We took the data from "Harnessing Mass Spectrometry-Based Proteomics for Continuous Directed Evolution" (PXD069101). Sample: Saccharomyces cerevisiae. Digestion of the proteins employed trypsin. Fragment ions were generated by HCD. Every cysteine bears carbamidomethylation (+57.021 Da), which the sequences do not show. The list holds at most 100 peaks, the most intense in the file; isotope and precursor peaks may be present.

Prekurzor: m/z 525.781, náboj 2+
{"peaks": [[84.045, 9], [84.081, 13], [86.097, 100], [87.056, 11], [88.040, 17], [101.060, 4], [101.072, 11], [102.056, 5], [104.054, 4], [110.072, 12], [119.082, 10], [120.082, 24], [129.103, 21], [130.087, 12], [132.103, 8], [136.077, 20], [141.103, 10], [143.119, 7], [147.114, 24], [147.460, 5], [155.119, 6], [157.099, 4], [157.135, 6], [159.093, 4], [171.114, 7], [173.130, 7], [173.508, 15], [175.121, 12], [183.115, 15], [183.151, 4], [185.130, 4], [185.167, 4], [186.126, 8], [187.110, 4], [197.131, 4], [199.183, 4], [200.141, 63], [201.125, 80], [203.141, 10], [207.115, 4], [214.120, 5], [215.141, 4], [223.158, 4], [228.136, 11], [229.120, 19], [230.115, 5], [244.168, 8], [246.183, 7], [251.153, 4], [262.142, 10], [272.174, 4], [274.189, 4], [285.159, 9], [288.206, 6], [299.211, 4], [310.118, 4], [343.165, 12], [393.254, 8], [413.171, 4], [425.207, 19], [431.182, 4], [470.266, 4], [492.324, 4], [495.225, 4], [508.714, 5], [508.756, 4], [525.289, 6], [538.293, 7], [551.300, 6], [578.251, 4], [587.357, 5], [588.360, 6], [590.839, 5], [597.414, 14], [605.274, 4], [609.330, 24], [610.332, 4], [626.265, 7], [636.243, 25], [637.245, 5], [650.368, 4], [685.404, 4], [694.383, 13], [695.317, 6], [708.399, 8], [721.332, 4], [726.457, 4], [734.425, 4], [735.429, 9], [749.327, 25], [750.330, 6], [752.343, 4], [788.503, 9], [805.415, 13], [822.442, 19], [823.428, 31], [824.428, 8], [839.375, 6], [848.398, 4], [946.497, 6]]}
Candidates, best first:
1) DLNVAIYDK (secure, 99%)
Calculated monoisotopic mass: 1049.5393 Da; Intensity explained: 41%; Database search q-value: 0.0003; Taxon: Saccharomyces cerevisiae; Precursor neutral mass: 1049.547 Da; Order taken from the database: D1-L2
Assignments:
L/I immonium: 86.097
a2: 201.125
y5: 609.330
y1: 147.114
y1-18: 129.103
Y immonium: 136.077
y7: 822.442
y3: 425.207
b2: 229.120
a1: 88.040
K-17 immonium: 84.081
y7-17: 805.415
b3: 343.165
y1-17: 130.087
N immonium: 87.056
y2: 262.142
int. NVA: 285.159
y6: 708.399
y4: 538.293
y5 iso1: 610.332